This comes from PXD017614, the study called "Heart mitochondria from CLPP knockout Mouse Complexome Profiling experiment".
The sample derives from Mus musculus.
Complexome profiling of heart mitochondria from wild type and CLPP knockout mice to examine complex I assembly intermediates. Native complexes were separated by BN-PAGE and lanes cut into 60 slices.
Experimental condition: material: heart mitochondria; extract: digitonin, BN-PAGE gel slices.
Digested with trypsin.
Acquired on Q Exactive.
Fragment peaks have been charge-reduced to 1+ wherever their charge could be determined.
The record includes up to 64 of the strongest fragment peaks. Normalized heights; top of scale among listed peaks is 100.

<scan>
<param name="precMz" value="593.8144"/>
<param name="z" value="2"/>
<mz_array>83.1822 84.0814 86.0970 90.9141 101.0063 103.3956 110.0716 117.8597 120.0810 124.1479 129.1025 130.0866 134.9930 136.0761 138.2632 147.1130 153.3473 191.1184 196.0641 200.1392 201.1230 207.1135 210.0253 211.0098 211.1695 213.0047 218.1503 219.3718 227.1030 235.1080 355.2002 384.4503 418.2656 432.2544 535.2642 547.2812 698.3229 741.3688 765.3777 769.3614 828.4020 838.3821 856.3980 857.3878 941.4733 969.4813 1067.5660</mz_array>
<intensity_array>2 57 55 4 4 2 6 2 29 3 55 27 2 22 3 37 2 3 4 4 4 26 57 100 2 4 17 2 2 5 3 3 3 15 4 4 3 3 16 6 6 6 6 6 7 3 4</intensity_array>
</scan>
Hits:
- RNTYYASIAK (prob. 99%)
Modified residues: none
Chemical formula: C53H83N15O16
Mass error: +0.0 ppm
Share of listed intensity explained: 50%
Backbone bonds with an ion: 6 of 9
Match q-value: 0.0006
Organism: Mus musculus
Precursor neutral mass: 1185.614 Da
Stretches of unproven order: R1-Y4
Explained peaks:
84.0814 → imm K-NH3
86.0970 → imm L/I
129.1025 → y1-H2O
130.0866 → y1-NH3
136.0761 → imm Y
147.1130 → y1
200.1392 → y2-H2O
201.1230 → y2-NH3
218.1503 → y2
418.2656 → y4
535.2642 → b4
698.3229 → b5
741.3688 → a6
769.3614 → b6
828.4020 → a7
838.3821 → b7-H2O
856.3980 → b7
969.4813 → b8